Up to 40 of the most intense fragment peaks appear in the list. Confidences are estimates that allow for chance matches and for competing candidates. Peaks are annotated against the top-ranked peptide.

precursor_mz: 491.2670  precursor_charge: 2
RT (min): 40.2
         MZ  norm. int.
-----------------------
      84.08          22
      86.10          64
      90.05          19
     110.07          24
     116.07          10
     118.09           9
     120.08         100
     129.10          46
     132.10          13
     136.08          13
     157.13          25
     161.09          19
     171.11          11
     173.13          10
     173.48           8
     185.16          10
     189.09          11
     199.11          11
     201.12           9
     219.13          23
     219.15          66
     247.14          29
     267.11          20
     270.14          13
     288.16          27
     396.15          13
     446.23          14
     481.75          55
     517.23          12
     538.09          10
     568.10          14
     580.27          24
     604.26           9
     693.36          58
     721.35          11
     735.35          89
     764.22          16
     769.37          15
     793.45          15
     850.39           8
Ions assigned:
90.05	y1+ +A
161.09	y2+ +A
793.45	y7+
189.09	b2+ +ST
288.16	b3+ +V
270.14	b3-H2O+
84.08	Imm-K-NH3
86.10	Imm-L/I
136.08	Imm-Y
First choice: STVEKLYAA
P(correct): 98%
Alternative assignments: -
Intensity explained: 21%
Cleavages seen: 4 of 8
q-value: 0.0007
From protein: NF-kappa-B inhibitor beta (NFKBIB, Q15653)
Residues: 108-116
Organism: Homo sapiens
Stretches of unproven order: S1-T2, E4-Y7

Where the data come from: The sample was sourced from Homo sapiens. Recorded for this sample: run type: fraction series; strain: SK-N-MC expressing HLA-A*02:01; material: cells; health: Ewing sarcoma; treatment: interferon gamma; dose: 100 IU/mL; time: 24 h; extract: HLA class I peptides (bb7.2 immunoprecipitation); fraction: 3. No protease digestion was performed before the peptides were measured. Instrument: Orbitrap Fusion (fragmentation by HCD).